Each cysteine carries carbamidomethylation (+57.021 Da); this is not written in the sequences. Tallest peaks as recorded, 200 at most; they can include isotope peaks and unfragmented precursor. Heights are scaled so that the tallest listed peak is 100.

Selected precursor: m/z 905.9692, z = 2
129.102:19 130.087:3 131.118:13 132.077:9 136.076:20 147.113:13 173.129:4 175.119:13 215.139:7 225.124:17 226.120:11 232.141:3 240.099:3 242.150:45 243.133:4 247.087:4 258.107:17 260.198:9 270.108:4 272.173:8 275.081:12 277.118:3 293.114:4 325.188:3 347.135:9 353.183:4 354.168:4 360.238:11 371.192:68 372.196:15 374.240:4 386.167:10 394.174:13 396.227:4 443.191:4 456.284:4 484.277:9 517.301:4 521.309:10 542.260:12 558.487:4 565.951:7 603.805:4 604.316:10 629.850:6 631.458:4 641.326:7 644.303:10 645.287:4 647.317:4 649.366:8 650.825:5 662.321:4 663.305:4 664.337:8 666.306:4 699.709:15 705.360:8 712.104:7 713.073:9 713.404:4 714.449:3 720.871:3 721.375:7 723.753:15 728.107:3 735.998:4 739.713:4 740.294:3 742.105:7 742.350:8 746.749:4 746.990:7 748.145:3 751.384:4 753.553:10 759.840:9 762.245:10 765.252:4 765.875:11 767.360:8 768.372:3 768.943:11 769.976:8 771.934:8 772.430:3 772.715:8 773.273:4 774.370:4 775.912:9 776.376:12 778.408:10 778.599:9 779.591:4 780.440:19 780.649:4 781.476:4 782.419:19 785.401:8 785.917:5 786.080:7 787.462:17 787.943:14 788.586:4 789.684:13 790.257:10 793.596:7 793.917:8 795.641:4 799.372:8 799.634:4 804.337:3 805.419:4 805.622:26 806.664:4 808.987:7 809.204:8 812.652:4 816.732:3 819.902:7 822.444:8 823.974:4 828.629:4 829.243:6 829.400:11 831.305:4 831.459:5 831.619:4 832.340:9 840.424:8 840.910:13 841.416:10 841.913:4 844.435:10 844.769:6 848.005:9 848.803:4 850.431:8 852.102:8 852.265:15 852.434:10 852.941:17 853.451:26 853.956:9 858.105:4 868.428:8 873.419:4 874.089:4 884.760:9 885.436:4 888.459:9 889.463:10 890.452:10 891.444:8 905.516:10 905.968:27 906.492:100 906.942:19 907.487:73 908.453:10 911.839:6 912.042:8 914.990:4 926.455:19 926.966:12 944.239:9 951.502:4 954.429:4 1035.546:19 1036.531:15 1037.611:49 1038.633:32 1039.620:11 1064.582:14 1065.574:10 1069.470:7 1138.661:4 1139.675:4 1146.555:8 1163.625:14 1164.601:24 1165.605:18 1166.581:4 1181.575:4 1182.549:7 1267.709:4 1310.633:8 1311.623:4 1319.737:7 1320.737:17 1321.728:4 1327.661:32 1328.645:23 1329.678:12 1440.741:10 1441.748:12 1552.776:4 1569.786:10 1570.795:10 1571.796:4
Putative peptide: IQEIYEKEEQFNIK (99%)
Molecular formula: C82H127N19O27; Monoisotopic mass: 1809.9149 Da; Precursor mass error: +4.9 ppm; Matched intensity: 26%; Bonds covered: 11 of 13; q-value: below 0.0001; Protein match: Centromere-associated protein E (CENPE, Q02224); Location: 1525-1538; Taxon: Homo sapiens; Stretches of unproven order: I1-Q2, K7-E8
Marked peaks: 371.192 = b3; 242.150 = b2; 1327.661 = y10; 905.968 = precursor(2+); 1164.601 = y9; 136.076 = immonium Y; 129.102 = y1-H2O; 1035.546 = y8; 1165.605 = y9 iso1; 225.124 = b2-NH3; 372.196 = b3 iso1; 840.910 = y13-NH3(2+); 147.113 = y1; 776.376 = b6; 1441.748 = y11 iso1; 1569.786 = y12; 1570.795 = y12 iso1; 841.416 = y13-NH3(2+) iso1; 1440.741 = y11; 521.309 = y4; 778.408 = y6; 260.198 = y2; 484.277 = b4; 1310.633 = y10-NH3; 767.360 = b12-H2O(2+); 664.337 = y10(2+); 840.424 = y13-H2O(2+); 785.401 = y12(2+); 649.366 = y5; 1571.796 = y12 iso2; 354.168 = b3-NH3; 841.913 = y13-NH3(2+) iso2; 456.284 = a4; 374.240 = y3; 1552.776 = y12-NH3; 353.183 = b3-H2O; 720.871 = y11(2+); 130.087 = y1-NH3

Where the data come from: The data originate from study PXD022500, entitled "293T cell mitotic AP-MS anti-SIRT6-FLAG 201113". organism=Homo sapiens. The proteins had been digested by trypsin. Precursors were fragmented using HCD; instrument: Q Exactive HF.